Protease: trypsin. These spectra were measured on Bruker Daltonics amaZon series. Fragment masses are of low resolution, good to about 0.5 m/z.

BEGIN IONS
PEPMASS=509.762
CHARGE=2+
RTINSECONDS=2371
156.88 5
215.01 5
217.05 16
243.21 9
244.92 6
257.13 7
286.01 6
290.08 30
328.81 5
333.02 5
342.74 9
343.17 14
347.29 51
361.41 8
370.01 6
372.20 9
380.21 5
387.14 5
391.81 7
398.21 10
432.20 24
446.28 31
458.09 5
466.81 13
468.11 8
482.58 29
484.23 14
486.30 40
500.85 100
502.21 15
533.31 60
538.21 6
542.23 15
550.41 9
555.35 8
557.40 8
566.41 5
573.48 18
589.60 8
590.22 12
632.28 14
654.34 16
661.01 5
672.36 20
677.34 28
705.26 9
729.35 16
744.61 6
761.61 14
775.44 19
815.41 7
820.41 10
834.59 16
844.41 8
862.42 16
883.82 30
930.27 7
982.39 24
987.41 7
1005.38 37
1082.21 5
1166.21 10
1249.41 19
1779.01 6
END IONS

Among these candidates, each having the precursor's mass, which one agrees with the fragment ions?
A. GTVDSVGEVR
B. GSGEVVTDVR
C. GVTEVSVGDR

Option C.

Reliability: 99%
Fragment matches: {"precursor-18^2+": 500.85, "y5": 533.31, "y3": 347.29, "b5": 486.30, "y4": 446.28, "y2": 290.08, "y8^2+": 432.20, "b7": 672.36, "b6": 573.48, "b7-18": 654.34, "y8": 862.42, "b8": 729.35, "y7": 761.61, "y6": 632.28, "y7-18^2+": 372.20, "b5-18": 468.11, "b9": 844.41, "b6-18": 555.35, "b4": 387.14}